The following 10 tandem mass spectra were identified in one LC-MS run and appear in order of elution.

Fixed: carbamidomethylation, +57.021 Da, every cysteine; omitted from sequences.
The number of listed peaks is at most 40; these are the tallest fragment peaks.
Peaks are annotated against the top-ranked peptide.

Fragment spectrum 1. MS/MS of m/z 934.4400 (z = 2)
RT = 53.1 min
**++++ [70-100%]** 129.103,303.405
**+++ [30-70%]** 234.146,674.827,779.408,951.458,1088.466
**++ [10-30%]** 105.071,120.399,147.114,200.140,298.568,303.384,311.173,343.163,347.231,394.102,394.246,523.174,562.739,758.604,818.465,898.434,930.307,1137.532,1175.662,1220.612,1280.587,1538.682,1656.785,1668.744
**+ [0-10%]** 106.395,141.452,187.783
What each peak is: y1 = 147.114; y2 = 234.146; y3 = 347.231; y9 = 779.408; y11 = 951.458; y15 = 1280.587; y19 = 1538.682; b2 = 200.140; b13 = 1088.466; y1-H2O = 129.103; b3-H2O = 311.173
Rank 1: AKEGGGSGSGQGDGGGGGFISK selected as M+1
Assignment confidence: 90%
Monoisotopic mass: 1865.8504 Da; Backbone bonds with an ion: 8 of 21; Measured neutral mass: 1866.865 Da (M+1 peak)

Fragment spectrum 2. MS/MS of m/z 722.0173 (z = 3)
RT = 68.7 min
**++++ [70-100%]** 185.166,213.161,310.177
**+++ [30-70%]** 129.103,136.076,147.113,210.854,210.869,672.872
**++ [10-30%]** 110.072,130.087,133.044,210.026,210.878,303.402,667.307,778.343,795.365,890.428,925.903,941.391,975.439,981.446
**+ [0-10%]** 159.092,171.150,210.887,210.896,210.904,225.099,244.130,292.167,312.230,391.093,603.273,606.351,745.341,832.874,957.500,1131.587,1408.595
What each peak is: y1 = 147.113; y2 = 310.177; y5 = 667.307; y6 = 795.365; y7 = 981.446; y9++ = 603.273; y13++ = 832.874; y15++ = 925.903; y16++ = 975.439; b2 = 213.161; b3 = 312.230; b9 = 957.500; y1-H2O = 129.103; y1-NH3 = 130.087; y2-H2O = 292.167; y6-NH3 = 778.343; a2 = 185.166; SH internal = 225.099; DK internal = 244.130; Imm-H = 110.072; Imm-Y = 136.076; Imm-W = 159.092
Rank 1: IVVADKESDSHWQQNDYK selected as M+2
Assignment confidence: 99%
Monoisotopic mass: 2161.0076 Da; Backbone bonds with an ion: 9 of 17; Measured neutral mass: 2163.030 Da (M+2 peak)

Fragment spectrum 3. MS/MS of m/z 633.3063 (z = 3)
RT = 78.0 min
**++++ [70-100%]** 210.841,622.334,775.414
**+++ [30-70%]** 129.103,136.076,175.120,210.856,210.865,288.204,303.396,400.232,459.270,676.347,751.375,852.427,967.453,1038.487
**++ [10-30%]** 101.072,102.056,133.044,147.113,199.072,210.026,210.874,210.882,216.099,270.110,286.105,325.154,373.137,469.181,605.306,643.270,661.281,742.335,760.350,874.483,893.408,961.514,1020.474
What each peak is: y1 = 175.120; y4 = 459.270; y5 = 622.334; y6 = 751.375; y7 = 852.427; y8 = 967.453; y9 = 1038.487; b2 = 216.099; b6 = 661.281; b7 = 760.350; y5-NH3 = 605.306; y9-H2O = 1020.474; b2-NH3 = 199.072; b6-H2O = 643.270; b7-H2O = 742.335; a1 = 101.072; Imm-E = 102.056; Imm-Y = 136.076
Rank 1: QSTNETVVADTEYGQVR selected as M+1
Assignment confidence: 99%
Monoisotopic mass: 1895.8861 Da; Backbone bonds with an ion: 10 of 16; Measured neutral mass: 1896.897 Da (M+1 peak)

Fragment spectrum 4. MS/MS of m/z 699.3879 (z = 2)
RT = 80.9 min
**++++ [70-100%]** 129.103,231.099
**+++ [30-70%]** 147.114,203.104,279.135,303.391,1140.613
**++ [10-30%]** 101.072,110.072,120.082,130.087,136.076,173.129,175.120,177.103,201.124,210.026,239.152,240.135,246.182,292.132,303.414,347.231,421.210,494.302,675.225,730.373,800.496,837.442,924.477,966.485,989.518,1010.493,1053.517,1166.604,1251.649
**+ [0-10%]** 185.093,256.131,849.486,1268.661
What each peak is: y1 = 147.114; y2 = 246.182; y3 = 347.231; y4 = 494.302; y7 = 849.486; y9 = 1140.613; y10 = 1268.661; y1-H2O = 129.103; y1-NH3 = 130.087; y10-NH3 = 1251.649; b2-H2O = 239.152; b2-NH3 = 240.135; Imm-Q = 101.072; Imm-F = 120.082; Imm-Y = 136.076
Rank 1: KQYQQNLFTVK selected as M+1
Assignment confidence: 99%
Monoisotopic mass: 1395.7510 Da; Backbone bonds with an ion: 7 of 10; Measured neutral mass: 1396.761 Da (M+1 peak)

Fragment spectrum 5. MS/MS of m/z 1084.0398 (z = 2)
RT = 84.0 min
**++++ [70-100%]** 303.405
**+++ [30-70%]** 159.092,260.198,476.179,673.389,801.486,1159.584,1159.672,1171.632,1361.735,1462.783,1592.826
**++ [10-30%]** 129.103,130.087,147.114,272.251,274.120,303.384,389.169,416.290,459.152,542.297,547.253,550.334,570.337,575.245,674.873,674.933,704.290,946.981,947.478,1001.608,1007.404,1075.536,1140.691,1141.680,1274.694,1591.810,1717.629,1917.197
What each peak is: y1 = 147.114; y2 = 260.198; y4 = 416.290; y6 = 673.389; y7 = 801.486; y9 = 1001.608; y11 = 1159.672; y12 = 1274.694; y13 = 1361.735; y14 = 1462.783; y15 = 1591.810; y18++ = 946.981; b2 = 274.120; b4 = 476.179; b5 = 575.245; b6 = 704.290; b9 = 1007.404; y1-H2O = 129.103; y1-NH3 = 130.087; a5 = 547.253; SSDV internal = 389.169; Imm-W = 159.092; y18++ isotope = 947.478; y15 isotope = 1592.826
Rank 1: WSSDVETSDGTSIKQEGVLK selected as M+1
Assignment confidence: 99%
Monoisotopic mass: 2165.0488 Da; Backbone bonds with an ion: 13 of 19; Measured neutral mass: 2166.065 Da (M+1 peak)

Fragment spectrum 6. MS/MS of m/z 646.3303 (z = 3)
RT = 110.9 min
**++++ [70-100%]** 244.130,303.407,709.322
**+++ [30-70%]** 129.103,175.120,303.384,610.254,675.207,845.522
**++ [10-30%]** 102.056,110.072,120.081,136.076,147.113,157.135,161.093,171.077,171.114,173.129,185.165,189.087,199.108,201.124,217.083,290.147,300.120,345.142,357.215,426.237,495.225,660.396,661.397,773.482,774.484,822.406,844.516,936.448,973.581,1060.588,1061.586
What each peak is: y1 = 147.113; y4 = 495.225; y5 = 610.254; y6 = 709.322; y7 = 822.406; y8 = 936.448; b3 = 244.130; b4 = 357.215; y1-H2O = 129.103; SEQ internal = 345.142; Imm-E = 102.056
Rank 1: SGVLVSLSEQNLVDCSTK selected as M+1
Assignment confidence: 90%
Monoisotopic mass: 1934.9619 Da; Backbone bonds with an ion: 8 of 17; Measured neutral mass: 1935.969 Da (M+1 peak)

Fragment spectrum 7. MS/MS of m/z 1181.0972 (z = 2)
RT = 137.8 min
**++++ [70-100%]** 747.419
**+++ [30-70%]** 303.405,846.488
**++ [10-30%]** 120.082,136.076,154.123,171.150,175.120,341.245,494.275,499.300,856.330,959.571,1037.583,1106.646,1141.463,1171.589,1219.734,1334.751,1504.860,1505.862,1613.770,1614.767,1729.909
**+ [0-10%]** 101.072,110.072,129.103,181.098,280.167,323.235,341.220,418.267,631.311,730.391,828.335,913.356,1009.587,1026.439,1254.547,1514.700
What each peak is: y1 = 175.120; y4 = 494.275; y7 = 747.419; y8 = 846.488; y9 = 959.571; y10 = 1106.646; y11 = 1219.734; y12 = 1334.751; y14 = 1504.860; b8 = 856.330; b9 = 913.356; b10 = 1026.439; b11 = 1141.463; b12 = 1254.547; b14 = 1514.700; b15 = 1613.770; y7-NH3 = 730.391; a8 = 828.335; p-H2O++ = 1171.589; Imm-H = 110.072; Imm-F = 120.082; y14 isotope = 1505.862; b15 isotope = 1614.767
Rank 1: EDAMTNGHGIDLFIVPGVAFTR selected as M+1
Assignment confidence: 90%
Monoisotopic mass: 2359.1631 Da; Backbone bonds with an ion: 10 of 21; Measured neutral mass: 2360.180 Da (M+1 peak)

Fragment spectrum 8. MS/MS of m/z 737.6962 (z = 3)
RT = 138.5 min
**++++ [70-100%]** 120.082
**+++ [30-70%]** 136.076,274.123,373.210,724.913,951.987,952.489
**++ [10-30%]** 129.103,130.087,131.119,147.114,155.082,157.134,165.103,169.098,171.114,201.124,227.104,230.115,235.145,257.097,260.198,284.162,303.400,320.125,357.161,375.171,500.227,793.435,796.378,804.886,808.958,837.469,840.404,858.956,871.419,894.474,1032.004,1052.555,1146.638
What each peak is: y14++ = 793.435; y15++ = 858.956; y16++ = 894.474; y17++ = 951.987; y18++ = 1032.004; Imm-F = 120.082; y17++ isotope = 952.489
Rank 1: FCDAMISIREEIAEIEAGR selected as M+1
Assignment confidence: 90%
Monoisotopic mass: 2209.0507 Da; Backbone bonds with an ion: 5 of 18; Measured neutral mass: 2210.067 Da (M+1 peak)

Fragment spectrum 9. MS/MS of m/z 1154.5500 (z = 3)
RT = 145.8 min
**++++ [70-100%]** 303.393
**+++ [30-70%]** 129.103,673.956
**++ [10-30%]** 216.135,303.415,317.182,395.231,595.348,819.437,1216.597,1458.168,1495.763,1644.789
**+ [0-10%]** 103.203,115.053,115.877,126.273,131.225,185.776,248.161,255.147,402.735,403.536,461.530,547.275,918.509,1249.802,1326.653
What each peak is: y2 = 248.161; y3 = 395.231; y5 = 595.348; y7 = 819.437; y8 = 918.509; y22++ = 1326.653; b2 = 216.135; b3 = 317.182; b5 = 547.275; y1-H2O = 129.103
Rank 1: SKTTETCIEELFDYVAELDHCVSHSLFTK selected as M+2
Assignment confidence: 90%
Monoisotopic mass: 3458.6010 Da; Backbone bonds with an ion: 9 of 28; Measured neutral mass: 3460.628 Da (M+2 peak)

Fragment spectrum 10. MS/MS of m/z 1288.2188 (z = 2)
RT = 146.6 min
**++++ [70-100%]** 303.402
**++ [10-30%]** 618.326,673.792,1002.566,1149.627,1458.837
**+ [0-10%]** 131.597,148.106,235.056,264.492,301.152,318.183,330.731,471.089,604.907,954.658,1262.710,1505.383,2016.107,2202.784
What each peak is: y9 = 1002.566; y10 = 1149.627; y11 = 1262.710; y13 = 1458.837; b3 = 301.152; b6 = 618.326; LGF internal = 318.183
Rank 1: SNVLGFIEQQPVLFGTSILENIR selected as M+1
Assignment confidence: 90%
Monoisotopic mass: 2573.3853 Da; Backbone bonds with an ion: 6 of 22; Measured neutral mass: 2574.423 Da (M+1 peak)

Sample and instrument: Material from Drosophila melanogaster was analysed. The proteins were cleaved with trypsin. Fragmentation by HCD.